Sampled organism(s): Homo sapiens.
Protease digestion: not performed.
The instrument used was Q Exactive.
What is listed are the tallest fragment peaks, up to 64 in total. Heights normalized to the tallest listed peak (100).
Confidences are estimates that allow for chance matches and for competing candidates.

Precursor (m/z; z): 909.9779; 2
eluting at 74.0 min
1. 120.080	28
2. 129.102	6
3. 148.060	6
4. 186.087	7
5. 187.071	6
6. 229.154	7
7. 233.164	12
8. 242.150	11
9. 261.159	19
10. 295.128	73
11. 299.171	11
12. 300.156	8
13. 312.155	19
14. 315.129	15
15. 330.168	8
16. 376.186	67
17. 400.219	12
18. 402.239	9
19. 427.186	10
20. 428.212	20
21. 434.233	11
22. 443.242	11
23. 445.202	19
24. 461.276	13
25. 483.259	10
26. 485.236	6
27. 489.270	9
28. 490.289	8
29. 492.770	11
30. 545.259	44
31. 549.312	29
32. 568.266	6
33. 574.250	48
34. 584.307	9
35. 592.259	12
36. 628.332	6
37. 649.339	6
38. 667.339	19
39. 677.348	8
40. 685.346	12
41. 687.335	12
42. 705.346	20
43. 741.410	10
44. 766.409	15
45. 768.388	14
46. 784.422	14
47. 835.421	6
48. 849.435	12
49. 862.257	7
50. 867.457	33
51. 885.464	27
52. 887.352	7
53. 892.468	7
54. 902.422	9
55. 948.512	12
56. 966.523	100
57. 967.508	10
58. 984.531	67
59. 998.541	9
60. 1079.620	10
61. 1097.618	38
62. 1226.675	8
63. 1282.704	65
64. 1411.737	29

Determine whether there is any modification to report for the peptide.
No, there is none to report.

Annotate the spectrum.
148.060,y1 +E
295.128,y2 +F
835.421,y7
483.259,b6
584.307,b7 +T
685.346,b8 +T
784.422,b9 +V
885.464,b10 +T
984.531,b11 +V
1097.618,b12 +L
1282.704,b14 +QG
1411.737,b15 +E
667.339,b8-H2O
766.409,b9-H2O
867.457,b10-H2O
966.523,b11-H2O
1079.620,b12-H2O
186.087,int. QG
187.071,int. GE
233.164,int. IF-CO
242.150,int. LQ
261.159,int. IF
299.171,int. LQG
300.156,int. GEI
315.129,int. QGE
428.212,int. LQGE
485.236,int. PSGAAT
120.080,imm. F

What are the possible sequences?
VPSGAATTVTVLQGEIFE [0.98]

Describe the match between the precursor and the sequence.
That is an error of +0.1 ppm, since the calculated m/z is 909.9778.